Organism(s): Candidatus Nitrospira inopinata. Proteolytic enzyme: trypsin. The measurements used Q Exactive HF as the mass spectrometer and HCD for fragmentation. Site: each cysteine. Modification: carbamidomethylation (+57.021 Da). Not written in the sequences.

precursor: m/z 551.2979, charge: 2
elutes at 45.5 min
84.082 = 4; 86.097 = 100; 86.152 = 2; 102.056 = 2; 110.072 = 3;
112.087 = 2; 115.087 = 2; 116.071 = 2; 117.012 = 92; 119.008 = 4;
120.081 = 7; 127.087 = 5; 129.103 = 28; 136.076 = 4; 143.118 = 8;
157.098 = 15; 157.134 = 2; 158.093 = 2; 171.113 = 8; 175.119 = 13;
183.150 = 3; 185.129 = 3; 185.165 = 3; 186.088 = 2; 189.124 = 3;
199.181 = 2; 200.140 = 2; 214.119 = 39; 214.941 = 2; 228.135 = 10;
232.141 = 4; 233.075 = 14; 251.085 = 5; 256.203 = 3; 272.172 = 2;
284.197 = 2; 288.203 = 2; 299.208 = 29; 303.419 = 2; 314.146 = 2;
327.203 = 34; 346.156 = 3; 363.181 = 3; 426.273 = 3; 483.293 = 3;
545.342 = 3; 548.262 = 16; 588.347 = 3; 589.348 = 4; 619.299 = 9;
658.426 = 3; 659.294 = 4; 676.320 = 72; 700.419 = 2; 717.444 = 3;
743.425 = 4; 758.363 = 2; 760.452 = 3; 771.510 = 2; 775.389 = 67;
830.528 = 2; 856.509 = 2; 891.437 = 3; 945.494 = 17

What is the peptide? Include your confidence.
[Carbamyl]-IGIVGAGQMGR - 0.90

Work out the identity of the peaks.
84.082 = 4 unassigned; 86.097 = 100 Imm-L/I; 86.152 = 2 unassigned; 102.056 = 2 unassigned; 110.072 = 3 unassigned;
112.087 = 2 Imm-R-NH3; 115.087 = 2 unassigned; 116.071 = 2 unassigned; 117.012 = 92 unassigned; 119.008 = 4 unassigned;
120.081 = 7 unassigned; 127.087 = 5 unassigned; 129.103 = 28 a1; 136.076 = 4 unassigned; 143.118 = 8 internal GI-CO;
157.098 = 15 b1; 157.134 = 2 unassigned; 158.093 = 2 y1-NH3; 171.113 = 8 internal GI; 175.119 = 13 y1;
183.150 = 3 unassigned; 185.129 = 3 unassigned; 185.165 = 3 unassigned; 186.088 = 2 internal GQ; 189.124 = 3 unassigned;
199.181 = 2 unassigned; 200.140 = 2 unassigned; 214.119 = 39 b2; 214.941 = 2 unassigned; 228.135 = 10 internal VGA;
232.141 = 4 y2; 233.075 = 14 unassigned; 251.085 = 5 unassigned; 256.203 = 3 unassigned; 272.172 = 2 unassigned;
284.197 = 2 unassigned; 288.203 = 2 unassigned; 299.208 = 29 a3; 303.419 = 2 unassigned; 314.146 = 2 internal GAGQ;
327.203 = 34 b3; 346.156 = 3 y3-NH3; 363.181 = 3 y3; 426.273 = 3 b4; 483.293 = 3 b5;
545.342 = 3 unassigned; 548.262 = 16 y5; 588.347 = 3 unassigned; 589.348 = 4 unassigned; 619.299 = 9 y6;
658.426 = 3 unassigned; 659.294 = 4 y7-NH3; 676.320 = 72 y7; 700.419 = 2 unassigned; 717.444 = 3 unassigned;
743.425 = 4 unassigned; 758.363 = 2 y8-NH3; 760.452 = 3 unassigned; 771.510 = 2 unassigned; 775.389 = 67 y8;
830.528 = 2 unassigned; 856.509 = 2 unassigned; 891.437 = 3 unassigned; 945.494 = 17 y10

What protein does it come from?
Putative 3-hydroxybutyryl-CoA dehydrogenase (mmgB, A0A0S4KRH3), residues 9 to 19.

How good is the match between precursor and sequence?
The mass error is +4.7 ppm, as the calculated m/z is 551.2953.

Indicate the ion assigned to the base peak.
Peak at m/z 86.097, assigned Imm-L/I: the immonium ion of leucine or isoleucine.

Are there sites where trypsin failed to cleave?
No, none.